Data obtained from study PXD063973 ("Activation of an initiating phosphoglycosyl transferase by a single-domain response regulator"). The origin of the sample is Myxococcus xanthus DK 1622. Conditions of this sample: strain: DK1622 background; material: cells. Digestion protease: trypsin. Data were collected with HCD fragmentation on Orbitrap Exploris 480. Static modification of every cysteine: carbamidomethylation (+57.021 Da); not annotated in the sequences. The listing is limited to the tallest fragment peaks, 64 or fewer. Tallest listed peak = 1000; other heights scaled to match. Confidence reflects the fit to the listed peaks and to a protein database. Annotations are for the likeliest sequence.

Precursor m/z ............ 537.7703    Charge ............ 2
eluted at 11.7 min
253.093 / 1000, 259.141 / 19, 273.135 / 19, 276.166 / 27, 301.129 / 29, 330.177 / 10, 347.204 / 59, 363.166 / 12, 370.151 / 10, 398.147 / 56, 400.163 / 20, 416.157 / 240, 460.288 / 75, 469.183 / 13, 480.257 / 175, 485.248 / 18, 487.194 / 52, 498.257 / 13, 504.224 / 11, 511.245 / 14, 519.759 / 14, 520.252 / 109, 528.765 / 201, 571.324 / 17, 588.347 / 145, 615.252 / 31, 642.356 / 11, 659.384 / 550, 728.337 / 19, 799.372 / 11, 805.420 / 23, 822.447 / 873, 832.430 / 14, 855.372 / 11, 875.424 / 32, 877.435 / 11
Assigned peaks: 276.166 y2, 347.204 y3, 460.288 y4, 588.347 y5, 659.384 y6, 822.447 y7, 480.257 y8²⁺, 253.093 b2, 416.157 b3, 487.194 b4, 615.252 b5, 728.337 b6, 799.372 b7, 259.141 y2-NH3, 330.177 y3-NH3, 571.324 y5-NH3, 642.356 y6-NH3, 805.420 y7-NH3, 398.147 b3-H2O, 469.183 b4-H2O, 528.765 p-H2O²⁺, 273.135 int. HY-CO, 301.129 int. HY, 363.166 int. YAQ
Possible peptides:
* DHYAQLATR - firm
PTMs: none
Molecular formula: C46H71N15O15
Error: +0.6 ppm
Intensity explained: 93%
Backbone bonds with an ion: 7 of 8
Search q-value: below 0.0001
From protein: Tetratricopeptide repeat protein (MXAN_3218, Q1D7F6)
Protein positions: 174-182
Species: Myxococcus xanthus
Measured neutral mass: 1073.526 Da
Stretches of unproven order: T8-R9